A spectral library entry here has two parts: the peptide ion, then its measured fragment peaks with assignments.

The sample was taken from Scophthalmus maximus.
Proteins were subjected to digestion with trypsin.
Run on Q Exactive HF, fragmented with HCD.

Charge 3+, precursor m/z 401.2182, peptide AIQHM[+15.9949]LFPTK
110.071 107 immonium H
120.081 286 immonium F
129.102 232 y1-H2O
130.086 153 y1-NH3
136.076 137
147.113 359 y1
157.134 999 a2
169.097 63
171.113 72 int. PT-CO
175.119 107
185.129 163 b2
185.165 86
199.108 62 int. PT
221.103 75
248.114 57
248.161 167 y2
249.098 161
315.668 66
341.688 174
342.194 54
345.213 508 y3
396.133 106
413.236 62 y7-CH4SO++
445.231 145 y7++
468.259 201
468.754 209
492.282 134 y4
500.258 407 y8-H2O++
500.754 522 y8-NH3++
509.213 107
519.315 52
550.825 55
565.808 52 y9++
631.382 52
632.389 57
655.300 103
656.288 106
688.413 98
710.367 82 b6
752.409 99 y6
Match probability: 0.99

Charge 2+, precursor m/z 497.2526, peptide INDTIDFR
131.118 33
141.102 43
173.129 176
175.119 103 y1
180.102 91
183.113 166
200.139 88 a2
201.123 70
211.108 122 b2-NH3
228.135 223 b2
230.078 58 int. ND
261.127 51
322.188 808 y2
326.135 32 b3-NH3
343.161 75 b3
381.177 37
399.189 44
409.173 40
420.189 35 y3-NH3
426.199 35 b4-H2O
427.183 64 b4-NH3
437.215 203 y3
465.759 41
550.299 233 y4
565.299 156
621.304 67
651.346 410 y5
670.391 72
680.328 42
734.385 122
748.363 43 y6-H2O
749.355 35
766.373 889 y6
793.407 100
817.422 34
845.381 68
862.403 54 y7-H2O
863.392 255 y7-NH3
880.416 999 y7
891.388 39
Match probability: 0.99

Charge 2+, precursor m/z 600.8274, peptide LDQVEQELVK
129.102 95 y1-H2O
130.086 116 y1-NH3
133.061 61
147.113 343 y1
157.134 76
183.113 226
200.140 85
201.123 260 a2
211.107 63 b2-H2O
229.118 334 b2
244.093 203 int. DQ
246.182 167 y2
258.109 56 int. EQ
340.149 77 b3-NH3
357.177 470 b3
359.266 109 y3
393.211 64
428.251 60 a4
456.246 66 b4
477.767 516 y8-H2O++
478.764 53
486.772 57 y8++
488.309 144 y4
526.767 77
592.314 53 precursor-NH3++
597.254 87
616.368 226 y5
690.333 61
710.345 65
727.399 149 y6-H2O
728.391 67
745.410 999 y6
842.396 72 b7
844.478 785 y7
954.528 55 y8-H2O
955.509 226 y8-NH3
972.537 310 y8
1018.510 70
1070.537 80 y9-NH3
1087.565 405 y9
Match probability: 0.99

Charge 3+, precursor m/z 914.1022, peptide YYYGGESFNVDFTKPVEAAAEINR
120.081 47 immonium F
129.102 173
134.235 39
136.076 920 immonium Y
175.119 37 y1
230.150 43 int. TK
299.139 999 a2
327.134 497 b2
407.156 52 int. YGGE
490.196 41 b3
535.286 68 y10++
599.336 55 y11++
602.326 57 y5
673.369 63 y6
723.393 41 y13++
744.399 93 y7
780.905 101 y14++
805.400 56
830.440 41 y15++
830.939 60 y15++ iso1
873.443 87 y8
887.463 127 y16++
960.995 103 y17++
1004.513 219 y18++
1069.036 73 y19++
1069.560 674 y10
1097.549 197 y20++
1117.542 54 y21-NH3++
1126.054 606 y21++
1197.665 91 y11
1198.645 72
1199.061 75 y22-NH3++
1199.583 71
1207.585 651 y22++
1209.571 38
1289.128 49 y23++
1290.097 49
1298.706 65 y12
1445.771 72 y13
1560.801 93 y14
Match probability: 0.99